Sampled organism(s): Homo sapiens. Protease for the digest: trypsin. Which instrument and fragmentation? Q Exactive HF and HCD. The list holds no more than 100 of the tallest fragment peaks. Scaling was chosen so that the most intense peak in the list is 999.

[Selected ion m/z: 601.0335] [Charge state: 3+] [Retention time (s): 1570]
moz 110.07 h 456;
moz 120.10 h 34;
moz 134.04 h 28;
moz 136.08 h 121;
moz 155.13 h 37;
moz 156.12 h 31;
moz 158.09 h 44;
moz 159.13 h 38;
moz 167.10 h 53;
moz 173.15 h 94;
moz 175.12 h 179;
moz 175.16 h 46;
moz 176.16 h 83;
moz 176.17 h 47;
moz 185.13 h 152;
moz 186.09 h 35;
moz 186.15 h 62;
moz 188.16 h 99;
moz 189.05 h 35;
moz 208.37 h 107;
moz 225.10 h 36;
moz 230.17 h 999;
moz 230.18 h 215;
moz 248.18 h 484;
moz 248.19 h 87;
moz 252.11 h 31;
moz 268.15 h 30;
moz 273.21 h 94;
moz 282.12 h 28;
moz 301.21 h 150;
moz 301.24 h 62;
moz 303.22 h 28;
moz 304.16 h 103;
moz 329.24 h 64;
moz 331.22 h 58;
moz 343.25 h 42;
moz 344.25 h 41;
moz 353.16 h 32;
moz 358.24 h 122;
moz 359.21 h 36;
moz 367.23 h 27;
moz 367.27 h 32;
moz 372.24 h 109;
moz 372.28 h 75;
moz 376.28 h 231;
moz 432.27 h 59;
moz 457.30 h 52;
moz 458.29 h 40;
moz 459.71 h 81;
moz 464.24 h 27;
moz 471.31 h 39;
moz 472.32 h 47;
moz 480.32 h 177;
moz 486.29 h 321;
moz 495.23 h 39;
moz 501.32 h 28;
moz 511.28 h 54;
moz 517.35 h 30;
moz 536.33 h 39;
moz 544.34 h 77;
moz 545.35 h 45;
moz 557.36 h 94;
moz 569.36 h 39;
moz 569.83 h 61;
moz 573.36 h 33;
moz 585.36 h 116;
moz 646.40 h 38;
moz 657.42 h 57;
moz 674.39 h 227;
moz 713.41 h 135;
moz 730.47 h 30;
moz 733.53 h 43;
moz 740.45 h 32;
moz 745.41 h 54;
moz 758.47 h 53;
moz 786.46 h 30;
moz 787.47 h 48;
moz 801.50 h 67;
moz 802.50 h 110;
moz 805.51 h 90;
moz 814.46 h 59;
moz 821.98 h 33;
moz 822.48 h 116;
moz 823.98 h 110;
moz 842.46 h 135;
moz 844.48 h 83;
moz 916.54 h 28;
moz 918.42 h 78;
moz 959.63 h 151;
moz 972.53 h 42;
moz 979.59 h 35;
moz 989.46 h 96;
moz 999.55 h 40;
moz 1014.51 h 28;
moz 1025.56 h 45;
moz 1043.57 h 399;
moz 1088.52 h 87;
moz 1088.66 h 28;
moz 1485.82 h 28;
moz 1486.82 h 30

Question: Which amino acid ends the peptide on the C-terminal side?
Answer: The residue is lysine (K).

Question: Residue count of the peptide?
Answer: Its length is 10 residues.

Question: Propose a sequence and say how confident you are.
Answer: [TMT6plex]-AANVQEPEK[TMT6plex]K[TMT6plex]
Chance of being right: 99%

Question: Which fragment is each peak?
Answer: 230.17 [tag ion] | 273.21 [a1] | 301.21 [b1] | 344.25 [a2] | 367.27 [y2(2+)] | 372.24 [b2] | 376.28 [y1] | 458.29 [a3] | 471.31 [y4-H2O(2+)] | 480.32 [y4(2+)] | 486.29 [b3] | 536.33 [y5-NH3(2+)] | 557.36 [a4] | 585.36 [b4] | 713.41 [b5] | 733.53 [y2] | 814.46 [a6] | 842.46 [b6] | 959.63 [y4] | 1088.66 [y5]
Likely also present: [TMT6plex]-HGSYEDAVHSGALND [z=3] - 134.04 [y1] | 511.28 [b3] | 918.42 [b6] | 989.46 [b7] | 1088.52 [b8]